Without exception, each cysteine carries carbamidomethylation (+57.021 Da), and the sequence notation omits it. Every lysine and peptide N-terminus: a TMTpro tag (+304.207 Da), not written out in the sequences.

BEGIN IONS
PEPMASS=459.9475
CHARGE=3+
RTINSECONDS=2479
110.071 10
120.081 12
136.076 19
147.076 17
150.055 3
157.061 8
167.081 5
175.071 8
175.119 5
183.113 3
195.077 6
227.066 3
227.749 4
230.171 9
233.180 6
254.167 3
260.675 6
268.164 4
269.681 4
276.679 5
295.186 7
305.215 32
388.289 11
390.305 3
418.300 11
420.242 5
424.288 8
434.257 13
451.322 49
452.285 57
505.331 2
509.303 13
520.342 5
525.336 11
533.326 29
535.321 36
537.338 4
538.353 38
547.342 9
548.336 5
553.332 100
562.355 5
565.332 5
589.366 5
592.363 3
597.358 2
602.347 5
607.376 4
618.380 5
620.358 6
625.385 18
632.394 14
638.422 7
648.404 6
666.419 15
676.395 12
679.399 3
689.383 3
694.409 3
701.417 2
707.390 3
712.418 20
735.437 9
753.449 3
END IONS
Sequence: FTISSSK
P(correct): 99%
Mods: only the fixed ones | Theoretical neutral mass: 1376.8161 Da | Mass error: +3.3 ppm | Explained intensity: 64% | Backbone bonds with an ion: 6 of 6 | Protein: Isoform 2 of Myb-binding protein 1A (MYBBP1A, Q9BQG0-2) | Residues: 1325-1331 | Measured neutral mass: 1376.821 Da
Ions assigned: immonium F 120.081, internal SS-CO 147.076, internal SS-H2O 157.061, internal SS 175.071, y(2)-H2O++ 260.675, y(2)++ 269.681, intact tag 305.215, a(1) 424.288, y(1) 451.322, b(1) 452.285, y(2)-H2O 520.342, a(2) 525.336, b(2)-H2O 535.321, y(2) 538.353, b(2) 553.332, y(3)-H2O 607.376, y(3) 625.385, a(3) 638.422, b(3)-H2O 648.404, b(3) 666.419, y(4)-H2O 694.409, y(4) 712.418, b(4)-H2O 735.437, b(4) 753.449

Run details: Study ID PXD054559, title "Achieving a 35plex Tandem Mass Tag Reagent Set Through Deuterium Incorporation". The sample material stems from Homo sapiens. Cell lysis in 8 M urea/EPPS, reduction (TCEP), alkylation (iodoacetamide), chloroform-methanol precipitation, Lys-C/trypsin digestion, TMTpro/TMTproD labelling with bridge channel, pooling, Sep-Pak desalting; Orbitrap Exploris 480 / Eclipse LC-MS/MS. Sample details: material: cells. enzyme=trypsin. Note that fragmentation was by HCD.